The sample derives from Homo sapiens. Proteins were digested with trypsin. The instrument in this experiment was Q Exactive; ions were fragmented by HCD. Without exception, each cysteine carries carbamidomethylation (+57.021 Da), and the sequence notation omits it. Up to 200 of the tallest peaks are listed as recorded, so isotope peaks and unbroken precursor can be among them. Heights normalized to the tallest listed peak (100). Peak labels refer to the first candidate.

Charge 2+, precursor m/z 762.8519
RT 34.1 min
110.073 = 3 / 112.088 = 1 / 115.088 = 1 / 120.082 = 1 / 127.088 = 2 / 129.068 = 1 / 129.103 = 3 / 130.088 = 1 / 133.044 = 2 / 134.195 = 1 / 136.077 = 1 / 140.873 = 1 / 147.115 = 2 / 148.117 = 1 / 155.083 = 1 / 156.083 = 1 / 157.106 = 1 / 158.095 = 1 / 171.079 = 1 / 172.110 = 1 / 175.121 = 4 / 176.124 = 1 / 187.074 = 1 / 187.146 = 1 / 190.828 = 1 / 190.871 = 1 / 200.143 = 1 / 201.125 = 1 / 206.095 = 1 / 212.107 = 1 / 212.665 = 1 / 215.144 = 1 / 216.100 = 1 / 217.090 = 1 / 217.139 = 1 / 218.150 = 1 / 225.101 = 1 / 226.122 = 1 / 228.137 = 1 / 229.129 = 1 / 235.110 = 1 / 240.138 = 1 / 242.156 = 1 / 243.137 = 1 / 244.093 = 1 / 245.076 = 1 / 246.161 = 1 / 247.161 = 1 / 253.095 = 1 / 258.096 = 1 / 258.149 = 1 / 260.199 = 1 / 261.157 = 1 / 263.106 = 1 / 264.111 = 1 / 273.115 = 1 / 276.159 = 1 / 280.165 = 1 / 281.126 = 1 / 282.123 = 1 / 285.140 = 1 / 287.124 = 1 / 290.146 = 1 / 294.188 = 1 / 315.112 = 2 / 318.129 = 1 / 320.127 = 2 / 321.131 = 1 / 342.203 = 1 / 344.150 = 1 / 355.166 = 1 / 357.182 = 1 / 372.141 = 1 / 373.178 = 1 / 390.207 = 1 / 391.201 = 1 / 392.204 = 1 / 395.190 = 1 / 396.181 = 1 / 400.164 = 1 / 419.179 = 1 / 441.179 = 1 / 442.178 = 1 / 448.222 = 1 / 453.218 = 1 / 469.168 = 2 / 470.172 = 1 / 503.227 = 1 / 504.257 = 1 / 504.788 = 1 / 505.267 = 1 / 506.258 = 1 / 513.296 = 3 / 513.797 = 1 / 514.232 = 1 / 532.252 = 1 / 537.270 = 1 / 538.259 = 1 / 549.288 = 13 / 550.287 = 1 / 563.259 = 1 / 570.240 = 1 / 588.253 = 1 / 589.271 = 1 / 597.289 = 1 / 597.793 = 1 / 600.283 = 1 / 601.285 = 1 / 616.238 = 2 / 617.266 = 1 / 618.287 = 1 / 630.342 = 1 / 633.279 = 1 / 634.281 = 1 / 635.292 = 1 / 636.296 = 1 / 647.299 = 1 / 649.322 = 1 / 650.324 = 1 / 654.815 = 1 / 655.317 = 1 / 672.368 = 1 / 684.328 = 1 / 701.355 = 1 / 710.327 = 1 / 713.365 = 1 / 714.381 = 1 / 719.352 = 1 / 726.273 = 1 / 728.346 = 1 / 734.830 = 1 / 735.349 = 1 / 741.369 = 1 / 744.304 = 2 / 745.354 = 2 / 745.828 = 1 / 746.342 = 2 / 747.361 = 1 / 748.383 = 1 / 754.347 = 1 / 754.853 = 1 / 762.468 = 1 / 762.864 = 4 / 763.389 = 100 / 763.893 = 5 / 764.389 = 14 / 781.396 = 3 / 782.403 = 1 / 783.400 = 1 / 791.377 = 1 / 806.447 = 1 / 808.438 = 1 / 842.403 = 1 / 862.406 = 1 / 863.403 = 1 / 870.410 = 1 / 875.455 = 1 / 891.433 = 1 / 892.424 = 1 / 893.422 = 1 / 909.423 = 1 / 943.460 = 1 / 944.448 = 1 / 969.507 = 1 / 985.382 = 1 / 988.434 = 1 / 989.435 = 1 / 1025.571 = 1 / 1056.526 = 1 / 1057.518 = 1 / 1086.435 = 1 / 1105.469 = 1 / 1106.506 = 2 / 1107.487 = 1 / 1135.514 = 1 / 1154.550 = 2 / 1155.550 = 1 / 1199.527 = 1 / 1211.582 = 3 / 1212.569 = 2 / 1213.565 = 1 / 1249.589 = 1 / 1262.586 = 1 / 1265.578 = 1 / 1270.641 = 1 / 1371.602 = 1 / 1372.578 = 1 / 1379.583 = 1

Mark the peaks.
imm H = 110.073, imm F = 120.082, y1-H2O = 129.103, y1-NH3 = 130.088, y1 = 147.115, y1 isotope = 148.117, y2-H2O = 258.149, y2 = 276.159, y3-NH3 = 373.178, y3 = 390.207, y6^2+ = 391.201, PFF internal = 392.204, DHF internal = 400.164, a4 = 441.179, a4 isotope = 442.178, b4 = 469.168, b4 isotope = 470.172, y4 = 537.270, y9^2+ = 597.289, y9^2+ isotope = 597.793, b5 = 616.238, PFFNE internal = 635.292, PFFNE internal isotope = 636.296, y10^2+ = 654.815, y10^2+ isotope = 655.317, y5 = 684.328, y11-H2O^2+ = 710.327, b6 = 744.304, p-NH3^2+ = 754.347, p-NH3^2+ isotope = 754.853, y6 = 781.396, y6 isotope = 782.403, y6 2nd isotope = 783.400, y7-H2O = 891.433, y7-NH3 = 892.424, y7-NH3 isotope = 893.422, b8 = 988.434, b8 isotope = 989.435, y8 = 1056.526, b9 = 1135.514

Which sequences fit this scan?
SEDHFQPFFNEK 99%

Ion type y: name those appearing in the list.
y1, y2, y3, y4, y5, y6, y8, y9 and y10.

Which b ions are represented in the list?
b4, b5, b6, b8 and b9.

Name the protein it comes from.
Prothrombin (F2, P00735, Bos taurus), residues 319 to 330.

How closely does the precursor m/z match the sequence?
Computed m/z 762.8413, giving +13.9 ppm error.